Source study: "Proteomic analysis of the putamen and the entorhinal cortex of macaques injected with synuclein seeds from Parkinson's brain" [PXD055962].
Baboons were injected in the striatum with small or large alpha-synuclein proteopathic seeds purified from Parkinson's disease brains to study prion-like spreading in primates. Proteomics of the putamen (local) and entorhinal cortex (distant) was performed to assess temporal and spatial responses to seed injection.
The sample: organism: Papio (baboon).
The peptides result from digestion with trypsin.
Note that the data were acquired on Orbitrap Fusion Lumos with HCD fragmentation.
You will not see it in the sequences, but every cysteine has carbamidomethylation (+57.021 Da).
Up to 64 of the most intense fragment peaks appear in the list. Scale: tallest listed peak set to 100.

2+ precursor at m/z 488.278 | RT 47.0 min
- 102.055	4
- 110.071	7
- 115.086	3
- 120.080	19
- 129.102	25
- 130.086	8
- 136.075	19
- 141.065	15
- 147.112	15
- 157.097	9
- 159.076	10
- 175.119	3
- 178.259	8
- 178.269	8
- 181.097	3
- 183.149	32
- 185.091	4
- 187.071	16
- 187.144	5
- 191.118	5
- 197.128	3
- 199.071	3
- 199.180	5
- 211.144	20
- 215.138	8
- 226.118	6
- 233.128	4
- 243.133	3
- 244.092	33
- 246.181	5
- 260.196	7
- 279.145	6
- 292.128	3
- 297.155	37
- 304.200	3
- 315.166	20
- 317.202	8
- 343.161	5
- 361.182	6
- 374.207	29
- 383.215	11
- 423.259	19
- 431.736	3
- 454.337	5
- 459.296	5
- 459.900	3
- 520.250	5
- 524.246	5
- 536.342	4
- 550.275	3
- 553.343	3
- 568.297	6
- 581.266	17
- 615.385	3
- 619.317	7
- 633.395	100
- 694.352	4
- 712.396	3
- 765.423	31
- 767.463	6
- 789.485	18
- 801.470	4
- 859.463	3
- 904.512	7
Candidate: ADGVPIYLK [very strong]
Modified residues: none
Chemical formula: C46H74N10O13
Calculated mass: 974.5437 Da
Explained intensity: 48%
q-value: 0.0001
Protein: Cytochrome c oxidase subunit 7A2-like, mitochondrial (COX7A2L, A0A8I5NS56)
Protein positions: 70-78
Order not fixed by the main ion series: none
Marked peaks:
129.102,y1-H2O
130.086,y1-NH3
136.075,Y immonium
147.112,y1
159.076,a2
187.071,b2
244.092,b3
260.196,y2
315.166,a4
317.202,y5++
343.161,b4
374.207,PIY internal
423.259,y3
536.342,y4
633.395,y5
789.485,y7
904.512,y8
Probable second peptide in the scan: KLVIPSELGYGER (3+), giving y1 175.119, y3 361.182, b4 454.337, y4 524.246, y5 581.266, y6 694.352, b7 767.463